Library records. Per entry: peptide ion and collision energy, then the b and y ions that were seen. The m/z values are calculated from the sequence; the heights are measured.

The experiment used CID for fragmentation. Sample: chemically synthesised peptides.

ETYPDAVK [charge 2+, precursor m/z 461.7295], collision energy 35
147.113; 0.050 [y1]
231.098; 0.010 [b2]
246.181; 0.050 [y2]
265.153; 0.060 [y5^2]
317.218; 0.020 [y3]
346.684; 0.140 [y6^2]
432.245; 0.100 [y4]
529.298; 1.000 [y5]
692.361; 0.070 [y6]

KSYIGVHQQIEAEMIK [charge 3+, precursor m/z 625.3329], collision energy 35
260.197; 0.020 [y2]
379.198; 0.010 [b3]
391.237; 0.050 [y3]
393.219; 0.030 [b7^2]
457.248; 0.050 [b8^2]
492.282; 0.040 [b4]
520.280; 0.040 [y4]
521.277; 0.070 [b9^2]
545.284; 0.030 [y9^2]
549.303; 0.020 [b5]
577.819; 0.050 [b10^2]
591.317; 0.050 [y5]
613.814; 0.200 [y10^2]
642.341; 0.030 [b11^2]
648.372; 0.030 [b6]
663.348; 0.020 [y11^2]
677.859; 0.020 [b12^2]
691.858; 0.150 [y12^2]
720.360; 0.080 [y6]
742.381; 0.100 [b13^2]
748.401; 0.110 [y13^2]
785.430; 0.080 [b7]
807.901; 0.070 [b14^2]
829.932; 0.260 [y14^2]
833.444; 0.090 [y7]
864.443; 0.160 [b15^2]
873.448; 1.000 [y15^2]
961.502; 0.050 [y8]
1041.548; 0.030 [b9]
1089.561; 0.020 [y9]
1226.620; 0.020 [y10]

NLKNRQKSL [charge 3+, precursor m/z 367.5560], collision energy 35
219.134; 0.062 [y2]
228.134; 0.042 [b2]
316.198; 0.042 [y5^2]
347.229; 0.104 [y3]
356.229; 0.521 [b3]
437.267; 0.979 [y7^2]
441.767; 0.271 [b7^2]
485.283; 0.271 [b8^2]
493.809; 1.000 [y8^2]

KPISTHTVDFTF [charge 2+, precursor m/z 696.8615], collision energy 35
226.155; 0.010 [b2]
267.134; 0.070 [y2]
339.239; 0.020 [b3]
414.202; 0.030 [y3]
426.271; 0.020 [b4]
432.751; 0.020 [b8^2]
484.230; 0.020 [y8^2]
490.264; 0.110 [b9^2]
527.319; 0.060 [b5]
529.229; 0.040 [y4]
563.798; 0.320 [b10^2]
584.288; 0.030 [y10^2]
614.322; 1.000 [b11^2]
628.298; 0.040 [y5]
632.814; 0.060 [y11^2]
664.378; 0.160 [b6]
729.345; 0.010 [y6]
765.425; 0.040 [b7]
864.494; 0.120 [b8]
866.404; 0.020 [y7]
967.452; 0.020 [y8]
979.521; 0.080 [b9]
1054.484; 0.050 [y9]
1126.589; 0.090 [b10]
1167.568; 0.020 [y10]
1227.637; 0.020 [b11]
1264.621; 0.020 [y11]

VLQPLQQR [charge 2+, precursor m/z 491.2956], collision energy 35
175.119; 0.040 [y1]
213.160; 0.150 [b2]
272.664; 0.010 [y4^2]
303.178; 0.070 [y2]
341.218; 0.370 [b3]
385.219; 0.350 [y6^2]
431.236; 0.040 [y3]
438.271; 0.010 [b4]
441.761; 0.060 [y7^2]
544.320; 0.020 [y4]
551.355; 0.020 [b5]
641.373; 1.000 [y5]
679.414; 0.020 [b6]
769.432; 0.150 [y6]
807.472; 0.010 [b7]